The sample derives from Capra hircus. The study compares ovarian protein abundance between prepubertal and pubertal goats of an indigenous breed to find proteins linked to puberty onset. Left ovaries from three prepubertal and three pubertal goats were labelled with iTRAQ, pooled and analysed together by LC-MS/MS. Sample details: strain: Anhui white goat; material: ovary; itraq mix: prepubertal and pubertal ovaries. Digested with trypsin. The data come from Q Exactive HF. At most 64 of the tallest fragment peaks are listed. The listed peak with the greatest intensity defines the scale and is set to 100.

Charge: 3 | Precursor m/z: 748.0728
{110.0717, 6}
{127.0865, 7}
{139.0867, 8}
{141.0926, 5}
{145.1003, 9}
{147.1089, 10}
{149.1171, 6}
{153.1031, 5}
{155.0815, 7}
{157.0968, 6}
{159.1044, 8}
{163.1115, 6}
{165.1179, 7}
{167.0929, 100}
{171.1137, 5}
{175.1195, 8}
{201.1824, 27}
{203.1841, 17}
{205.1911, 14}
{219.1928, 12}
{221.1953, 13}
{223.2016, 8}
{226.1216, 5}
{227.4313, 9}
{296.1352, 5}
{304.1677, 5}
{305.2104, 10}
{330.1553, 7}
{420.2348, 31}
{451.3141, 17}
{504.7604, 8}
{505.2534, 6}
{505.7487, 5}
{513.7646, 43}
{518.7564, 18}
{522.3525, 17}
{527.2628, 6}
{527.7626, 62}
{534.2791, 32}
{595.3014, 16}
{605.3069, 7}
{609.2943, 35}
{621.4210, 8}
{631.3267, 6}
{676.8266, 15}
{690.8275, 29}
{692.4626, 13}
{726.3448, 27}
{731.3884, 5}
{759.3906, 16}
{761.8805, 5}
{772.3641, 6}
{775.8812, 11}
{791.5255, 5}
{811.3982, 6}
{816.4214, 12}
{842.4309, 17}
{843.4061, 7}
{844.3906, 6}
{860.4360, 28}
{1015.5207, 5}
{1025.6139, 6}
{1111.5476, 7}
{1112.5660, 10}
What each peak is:
mz,ion
527.7626,b6^2
609.2943,b7^2
534.2791,b2
420.2348,b1
690.8275,b8^2
860.4360,b5
726.3448,b9^2
518.7564,b6-H2O^2
522.3525,y2
842.4309,b5-H2O
451.3141,y1
759.3906,b4
692.4626,y4
775.8812,b10^2
305.2104,tag ion
621.4210,y3
843.4061,b5-NH3
811.3982,b11^2
631.3267,b3
1025.6139,y7
110.0717,imm H
171.1137,int AV
296.1352,int TH(+57.02)
791.5255,y5
Candidate: (+304.21)-DNPQTH(+57.02)YYAVAVAK(+304.21)
How sure: fairly confident, 90%
PTMs: an iTRAQ 8-plex tag on the N-terminus, carbamidomethylation on H6 and an iTRAQ 8-plex tag on K14 | Formula: C87[13C]14H156N26[15N]2O29 | Theoretical neutral mass: 2241.2003 Da | Precursor error: -1.7 ppm | Bonds covered: 13 of 13 | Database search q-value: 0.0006 | From protein: Serotransferrin (TF, A0A452FJF9) | Measured neutral mass: 2241.197 Da